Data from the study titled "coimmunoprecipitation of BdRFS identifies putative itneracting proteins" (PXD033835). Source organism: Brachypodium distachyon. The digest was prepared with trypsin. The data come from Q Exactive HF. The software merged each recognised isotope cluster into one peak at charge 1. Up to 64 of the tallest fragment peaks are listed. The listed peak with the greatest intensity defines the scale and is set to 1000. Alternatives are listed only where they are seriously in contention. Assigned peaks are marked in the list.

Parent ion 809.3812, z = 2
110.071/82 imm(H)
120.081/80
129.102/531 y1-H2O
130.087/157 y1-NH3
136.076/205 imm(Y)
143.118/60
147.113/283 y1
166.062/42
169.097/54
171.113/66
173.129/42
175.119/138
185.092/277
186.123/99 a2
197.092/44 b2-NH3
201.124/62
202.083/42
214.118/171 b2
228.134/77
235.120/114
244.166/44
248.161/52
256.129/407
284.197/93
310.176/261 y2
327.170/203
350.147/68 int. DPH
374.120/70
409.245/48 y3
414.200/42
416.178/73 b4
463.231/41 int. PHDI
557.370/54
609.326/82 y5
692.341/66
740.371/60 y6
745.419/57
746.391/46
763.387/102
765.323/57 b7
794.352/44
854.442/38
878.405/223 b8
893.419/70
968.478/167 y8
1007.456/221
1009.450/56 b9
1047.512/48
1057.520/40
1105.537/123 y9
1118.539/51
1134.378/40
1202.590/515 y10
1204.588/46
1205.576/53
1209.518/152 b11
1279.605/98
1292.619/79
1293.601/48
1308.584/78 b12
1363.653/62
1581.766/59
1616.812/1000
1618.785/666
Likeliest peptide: VNSDPHDIMAEVYK
Posterior probability: 0.99
Modified residues: none | Molecular formula: C70H108N18O24S | Monoisotopic mass: 1616.7505 Da | Error: -1.6 ppm | Share of listed intensity explained: 42% | Backbone bonds with an ion: 10 of 13 | Taxon: Brachypodium distachyon | Measured neutral mass: 1616.748 Da | Order taken from the database: V1-N2, S3-D4, A10-E11